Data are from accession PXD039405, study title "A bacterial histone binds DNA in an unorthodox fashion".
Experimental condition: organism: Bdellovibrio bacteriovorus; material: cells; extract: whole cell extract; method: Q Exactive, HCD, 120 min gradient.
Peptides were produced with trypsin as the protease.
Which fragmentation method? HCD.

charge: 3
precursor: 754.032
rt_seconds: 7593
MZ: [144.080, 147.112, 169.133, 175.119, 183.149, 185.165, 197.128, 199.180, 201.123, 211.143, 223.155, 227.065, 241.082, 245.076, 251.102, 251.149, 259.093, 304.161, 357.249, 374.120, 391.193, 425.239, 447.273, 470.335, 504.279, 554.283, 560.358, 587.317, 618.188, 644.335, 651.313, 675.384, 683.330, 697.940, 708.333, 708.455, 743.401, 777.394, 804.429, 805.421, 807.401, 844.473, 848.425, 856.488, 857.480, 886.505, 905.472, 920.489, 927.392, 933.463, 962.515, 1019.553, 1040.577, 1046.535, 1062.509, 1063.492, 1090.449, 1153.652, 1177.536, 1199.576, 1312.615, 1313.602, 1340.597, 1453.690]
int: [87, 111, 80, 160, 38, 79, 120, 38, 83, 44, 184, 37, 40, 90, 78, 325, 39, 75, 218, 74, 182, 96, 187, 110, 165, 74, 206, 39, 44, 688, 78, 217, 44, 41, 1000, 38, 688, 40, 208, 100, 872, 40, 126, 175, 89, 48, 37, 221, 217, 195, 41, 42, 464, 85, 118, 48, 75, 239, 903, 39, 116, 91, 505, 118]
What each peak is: 175.119 (y1); 304.161 (y2); 391.193 (y3); 504.279 (y4); 651.313 (y5); 708.333 (y6); 807.401 (y7); 920.489 (y8); 251.149 (b2); 447.273 (b4); 560.358 (b5); 675.384 (b6); 804.429 (b7); 933.463 (b8); 1062.509 (b9); 1177.536 (b10); 1340.597 (b11); 1453.690 (b12); 587.317 (y5-CH4SO); 644.335 (y6-CH4SO); 743.401 (y7-CH4SO); 856.488 (y8-CH4SO); 1019.553 (y9-CH4SO); 223.155 (a2); 905.472 (a8); 169.133 (internal-PV-CO); 183.149 (internal-LP-CO); 197.128 (internal-PV); 201.123 (internal-LS); 211.143 (internal-LP); 227.065 (internal-DE-H2O); 241.082 (internal-EE-H2O); 245.076 (internal-DE); 259.093 (internal-EE); 374.120 (internal-DEE); 425.239 (internal-PVLD); 554.283 (internal-PVLDE)
Sequences that fit:
1) HLPVLDEEEDYIVGM(ox)LSER [firm, 99%]
PTMs: oxidation on M15; Source protein: CBS domain-containing protein (Bd3203, Q6MIF6); Order taken from the database: H1-L2, P3-V4